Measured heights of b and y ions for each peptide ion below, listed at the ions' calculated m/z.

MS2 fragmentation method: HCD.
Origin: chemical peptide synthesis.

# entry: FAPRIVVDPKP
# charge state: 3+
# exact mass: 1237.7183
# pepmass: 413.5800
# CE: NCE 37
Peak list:
Mz: 116.071, int: 1000, annotation: y1+
Mz: 171.113, int: 32, annotation: y3++
Mz: 219.113, int: 302, annotation: b2+
Mz: 236.637, int: 37, annotation: b4++
Mz: 244.166, int: 339, annotation: y2+
Mz: 341.218, int: 349, annotation: y3+
Mz: 472.267, int: 197, annotation: b4+
Mz: 585.351, int: 93, annotation: b5+
Mz: 684.419, int: 98, annotation: b6+
Mz: 783.488, int: 28, annotation: b7+
Mz: 898.515, int: 139, annotation: b8+
END

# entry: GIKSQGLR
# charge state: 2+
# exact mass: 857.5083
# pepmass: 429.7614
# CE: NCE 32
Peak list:
Mz: 175.119, int: 1000, annotation: y1+
Mz: 286.164, int: 27, annotation: b6++
Mz: 288.203, int: 115, annotation: y2+
Mz: 571.320, int: 592, annotation: b6+
Mz: 684.404, int: 599, annotation: b7+
END

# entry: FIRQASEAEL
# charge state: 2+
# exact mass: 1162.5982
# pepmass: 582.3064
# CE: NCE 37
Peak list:
Mz: 132.102, int: 290, annotation: y1+
Mz: 261.160, int: 26, annotation: b2+
Mz: 308.682, int: 15, annotation: b5++
Mz: 332.182, int: 8, annotation: y3+
Mz: 352.198, int: 21, annotation: b6++
Mz: 416.719, int: 24, annotation: b7++
Mz: 417.261, int: 132, annotation: b3+
Mz: 452.238, int: 8, annotation: b8++
Mz: 545.319, int: 74, annotation: b4+
Mz: 616.357, int: 145, annotation: b5+
Mz: 703.389, int: 187, annotation: b6+
Mz: 832.431, int: 1000, annotation: b7+
Mz: 903.453, int: 428, annotation: y8+
Mz: 903.468, int: 428, annotation: b8+
Mz: 1016.537, int: 6, annotation: y9+
Mz: 1032.511, int: 201, annotation: b9+
END

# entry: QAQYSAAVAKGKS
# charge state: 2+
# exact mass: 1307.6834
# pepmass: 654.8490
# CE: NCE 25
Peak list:
Mz: 106.050, int: 24, annotation: y1+
Mz: 200.103, int: 486, annotation: b2+
Mz: 234.145, int: 94, annotation: y2+
Mz: 291.166, int: 458, annotation: y3+
Mz: 328.162, int: 656, annotation: b3+
Mz: 409.740, int: 44, annotation: y9++
Mz: 419.261, int: 371, annotation: y4+
Mz: 490.298, int: 681, annotation: y5+
Mz: 491.225, int: 91, annotation: b4+
Mz: 555.301, int: 353, annotation: y11++
Mz: 578.257, int: 101, annotation: b5+
Mz: 589.367, int: 325, annotation: y6+
Mz: 590.820, int: 285, annotation: y12++
Mz: 602.328, int: 665, annotation: b12++
Mz: 649.294, int: 77, annotation: b6+
Mz: 660.404, int: 558, annotation: y7+
Mz: 720.331, int: 122, annotation: b7+
Mz: 731.441, int: 525, annotation: y8+
Mz: 818.473, int: 1000, annotation: y9+
Mz: 890.437, int: 105, annotation: b9+
Mz: 981.536, int: 859, annotation: y10+
Mz: 1018.532, int: 63, annotation: b10+
Mz: 1109.595, int: 428, annotation: y11+
Mz: 1180.632, int: 53, annotation: y12+
END

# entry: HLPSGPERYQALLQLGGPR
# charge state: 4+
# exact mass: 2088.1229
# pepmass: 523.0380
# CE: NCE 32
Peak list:
Mz: 175.119, int: 73, annotation: y1+
Mz: 250.153, int: 38, annotation: y5++
Mz: 251.150, int: 958, annotation: b2+
Mz: 272.172, int: 51, annotation: y2+
Mz: 314.182, int: 20, annotation: y6++
Mz: 329.193, int: 99, annotation: y3+
Mz: 386.215, int: 1000, annotation: y4+
Mz: 389.196, int: 56, annotation: b10+++
Mz: 412.876, int: 26, annotation: b11+++
Mz: 488.265, int: 15, annotation: b13+++
Mz: 492.257, int: 44, annotation: b5+
Mz: 499.299, int: 691, annotation: y5+
Mz: 519.262, int: 34, annotation: b9++
Mz: 583.291, int: 217, annotation: b10++
Mz: 618.810, int: 837, annotation: b11++
Mz: 627.357, int: 436, annotation: y6+
Mz: 675.352, int: 636, annotation: b12++
Mz: 731.894, int: 212, annotation: b13++
Mz: 740.441, int: 164, annotation: y7+
Mz: 795.923, int: 149, annotation: b14++
Mz: 799.444, int: 18, annotation: y14++
Mz: 827.955, int: 16, annotation: y15++
Mz: 871.471, int: 24, annotation: y16++
END